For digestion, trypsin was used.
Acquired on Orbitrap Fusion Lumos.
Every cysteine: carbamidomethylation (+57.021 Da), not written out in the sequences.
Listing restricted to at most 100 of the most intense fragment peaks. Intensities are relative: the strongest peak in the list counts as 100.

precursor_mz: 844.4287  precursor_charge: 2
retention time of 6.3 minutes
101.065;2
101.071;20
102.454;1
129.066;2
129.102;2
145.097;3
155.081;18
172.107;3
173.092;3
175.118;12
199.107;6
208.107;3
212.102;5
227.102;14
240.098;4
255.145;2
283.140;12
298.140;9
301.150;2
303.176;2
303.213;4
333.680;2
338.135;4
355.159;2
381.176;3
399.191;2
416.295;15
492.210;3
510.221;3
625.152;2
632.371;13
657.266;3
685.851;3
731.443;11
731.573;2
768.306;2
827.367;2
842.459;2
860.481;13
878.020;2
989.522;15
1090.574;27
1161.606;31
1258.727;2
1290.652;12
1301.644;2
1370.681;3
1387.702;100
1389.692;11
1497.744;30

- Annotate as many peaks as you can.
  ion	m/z
y1+ +R	175.12
y2+ +K	303.21
y3+ +L	416.30
y5+ +TD	632.37
y6+ +V	731.44
y7+ +E	860.48
y8+ +E	989.52
y9+ +T	1090.57
int(QPE)	355.16
imm Q	101.07

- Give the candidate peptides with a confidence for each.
  AAQPETTEEVTDLKR
Posterior probability: 99%

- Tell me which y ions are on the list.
  y1, y2, y3, y5, y6, y7, y8 and y9.

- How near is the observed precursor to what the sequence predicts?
  The expected m/z is 844.4285, making the error +0.2 ppm.